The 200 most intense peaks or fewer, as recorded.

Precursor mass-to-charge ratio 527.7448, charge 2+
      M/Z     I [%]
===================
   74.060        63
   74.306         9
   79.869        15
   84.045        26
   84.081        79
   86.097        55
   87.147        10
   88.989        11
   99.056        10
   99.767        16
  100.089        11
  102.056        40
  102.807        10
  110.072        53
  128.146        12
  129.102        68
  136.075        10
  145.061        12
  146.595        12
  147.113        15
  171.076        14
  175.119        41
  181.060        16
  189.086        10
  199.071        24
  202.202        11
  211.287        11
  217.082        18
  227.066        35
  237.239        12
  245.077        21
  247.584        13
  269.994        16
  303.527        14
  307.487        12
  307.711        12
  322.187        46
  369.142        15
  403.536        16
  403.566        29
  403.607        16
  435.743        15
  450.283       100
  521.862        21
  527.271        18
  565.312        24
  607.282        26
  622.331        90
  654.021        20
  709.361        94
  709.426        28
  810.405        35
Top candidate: EDTSGDFRK
Confidence: very high, 99%
Modified residues: none | Theoretical neutral mass: 1053.4727 Da | Mass error: +2.2 ppm | Share of listed intensity explained: 50% | Cleavages seen: 6 of 8 | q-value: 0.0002 | Residues whose order the peaks leave open: E1-D2, F7-R8
Assignments: y3 at 450.283 | y6 at 709.361 | y5 at 622.331 | immonium K-NH3 at 84.081 | y1-H2O at 129.102 | immonium T at 74.060 | a1 at 102.056 | y7 at 810.405 | b2-H2O at 227.066 | immonium E-H2O at 84.045 | y4 at 565.312 | b2 at 245.077 | a2 at 217.082 | y1 at 147.113

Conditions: The biological source of the sample is Schistosoma mansoni. Conditions of this sample: material: esophageal fragment; time: adult, 45 days after mouse infection. Peptides were produced with trypsin as the protease.